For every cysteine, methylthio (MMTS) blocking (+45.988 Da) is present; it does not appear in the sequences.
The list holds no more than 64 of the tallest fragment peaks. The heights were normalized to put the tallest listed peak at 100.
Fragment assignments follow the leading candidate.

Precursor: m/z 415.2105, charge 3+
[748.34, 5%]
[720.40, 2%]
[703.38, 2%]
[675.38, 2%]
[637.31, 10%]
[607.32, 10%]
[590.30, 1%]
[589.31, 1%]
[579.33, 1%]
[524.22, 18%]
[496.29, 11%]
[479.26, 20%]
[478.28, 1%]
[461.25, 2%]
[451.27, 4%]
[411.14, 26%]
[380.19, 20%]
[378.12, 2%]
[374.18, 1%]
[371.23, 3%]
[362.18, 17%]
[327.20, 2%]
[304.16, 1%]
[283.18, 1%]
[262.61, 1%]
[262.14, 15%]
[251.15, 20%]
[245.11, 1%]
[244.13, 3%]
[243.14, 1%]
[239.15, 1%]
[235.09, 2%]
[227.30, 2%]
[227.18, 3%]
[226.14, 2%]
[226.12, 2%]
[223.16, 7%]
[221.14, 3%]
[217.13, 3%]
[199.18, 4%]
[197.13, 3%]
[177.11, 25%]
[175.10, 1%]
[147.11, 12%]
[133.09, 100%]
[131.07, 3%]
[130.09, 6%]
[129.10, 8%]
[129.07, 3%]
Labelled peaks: 147.11: y1+ +K; 262.14: y2+ +D; 411.14: y3+ +C; 524.22: y4+ +L; 262.61: y4++; 637.31: y5+ +L; 251.15: b2+ +HL; 380.19: b3+ +E; 479.26: b4+ +V; 607.32: b5+ +Q; 304.16: b5++; 720.40: b6+ +L; 129.10: y1-H2O+; 130.09: y1-NH3+; 244.13: y2-H2O+; 245.11: y2-NH3+; 748.34: y6-NH3+; 374.18: y6-H2O++; 362.18: b3-H2O+; 461.25: b4-H2O+; 589.31: b5-H2O+; 590.30: b5-NH3+; 703.38: b6-NH3+; 223.16: a2+; 451.27: a4+; 579.33: a5+; 199.18: internal LL-CO; 227.18: internal LL; 243.14: internal LE; 378.12: internal LCD
Candidates, best first:
#1 HLEVQLLCDK	firm, 99%
PTMs: only the fixed ones | Mass error: -0.3 ppm | Matched intensity: 57% | Bond coverage: 8 of 9 | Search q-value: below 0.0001 | Observed mass: 1242.610 Da | Order not shown by the fragments: H1-L2

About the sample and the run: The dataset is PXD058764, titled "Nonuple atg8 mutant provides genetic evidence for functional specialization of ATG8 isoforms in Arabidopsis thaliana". The sample comes from Arabidopsis thaliana. Sample details: strain: Col-0; material: seedlings, 7-day-old; extract: streptavidin pull-down of biotinylated proteins, on-bead trypsin digest. The sample was digested using trypsin. Fragmentation was carried out by HCD, with Orbitrap Exploris 480 as the instrument.